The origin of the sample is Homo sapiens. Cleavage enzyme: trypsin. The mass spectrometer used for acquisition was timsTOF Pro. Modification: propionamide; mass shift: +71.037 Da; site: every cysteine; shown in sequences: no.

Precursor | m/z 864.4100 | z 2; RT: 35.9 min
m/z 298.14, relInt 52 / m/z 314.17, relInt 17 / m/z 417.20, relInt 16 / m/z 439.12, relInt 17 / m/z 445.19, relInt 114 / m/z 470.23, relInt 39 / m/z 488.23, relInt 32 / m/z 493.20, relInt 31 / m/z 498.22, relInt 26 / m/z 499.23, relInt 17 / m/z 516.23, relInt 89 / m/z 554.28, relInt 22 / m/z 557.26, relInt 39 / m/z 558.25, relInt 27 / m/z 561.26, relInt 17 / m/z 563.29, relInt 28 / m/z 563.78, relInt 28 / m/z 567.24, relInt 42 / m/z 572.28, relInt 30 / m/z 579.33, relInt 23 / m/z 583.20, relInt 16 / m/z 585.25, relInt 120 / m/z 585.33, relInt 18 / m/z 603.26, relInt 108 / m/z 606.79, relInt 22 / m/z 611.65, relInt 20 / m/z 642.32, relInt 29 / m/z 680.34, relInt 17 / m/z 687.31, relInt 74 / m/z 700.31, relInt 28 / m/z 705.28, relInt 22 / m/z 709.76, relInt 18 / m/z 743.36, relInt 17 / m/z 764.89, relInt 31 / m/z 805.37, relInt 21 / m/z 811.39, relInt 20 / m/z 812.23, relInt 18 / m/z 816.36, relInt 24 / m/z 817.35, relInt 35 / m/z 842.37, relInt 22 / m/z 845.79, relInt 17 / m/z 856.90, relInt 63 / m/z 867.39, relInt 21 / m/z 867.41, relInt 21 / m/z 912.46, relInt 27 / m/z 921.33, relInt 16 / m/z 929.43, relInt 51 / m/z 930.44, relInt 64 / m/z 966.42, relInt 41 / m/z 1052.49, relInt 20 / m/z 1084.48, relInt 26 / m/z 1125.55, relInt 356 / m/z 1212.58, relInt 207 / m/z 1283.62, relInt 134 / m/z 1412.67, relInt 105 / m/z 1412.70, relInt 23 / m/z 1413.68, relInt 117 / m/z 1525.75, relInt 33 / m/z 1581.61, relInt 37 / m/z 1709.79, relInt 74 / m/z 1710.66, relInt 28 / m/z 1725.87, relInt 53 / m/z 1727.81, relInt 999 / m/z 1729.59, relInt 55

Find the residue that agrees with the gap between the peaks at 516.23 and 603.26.
They sit 87.03 apart, and that matches serine (S) (residue mass 87.03).

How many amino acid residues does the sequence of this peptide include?
Number of residues: 16.

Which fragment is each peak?
b3-H2O+ 298.14
internal LEA 314.17
a4+ 417.20
b4+ 445.19
b5-H2O+ 498.22
b5+ 516.23
y10-H2O++ 554.28
y10++ 563.29
y5+ 572.28
b6-H2O+ 585.25
b6+ 603.26
y11++ 606.79
y12++ 642.32
y6+ 687.31
b7+ 700.31
y7+ 816.36
b9+ 912.46
y8+ 929.43
y10+ 1125.55
y11+ 1212.58
y12+ 1283.62
y13+ 1412.67
y13+ M+1 1413.68
y14+ 1525.75
precursor+ 1727.81

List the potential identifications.
DSLEASPVLEDNSSHK, 99%

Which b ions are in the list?
b4, b5, b6, b7 and b9.

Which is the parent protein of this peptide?
Ankyrin-2 (ANK2, Q01484), residues 2435 to 2450.

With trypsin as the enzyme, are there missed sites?
No site was missed.

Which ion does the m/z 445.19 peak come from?
Assignment for m/z 445.19: b4+, i.e. the first 4 residues (DSLE), charge 1+.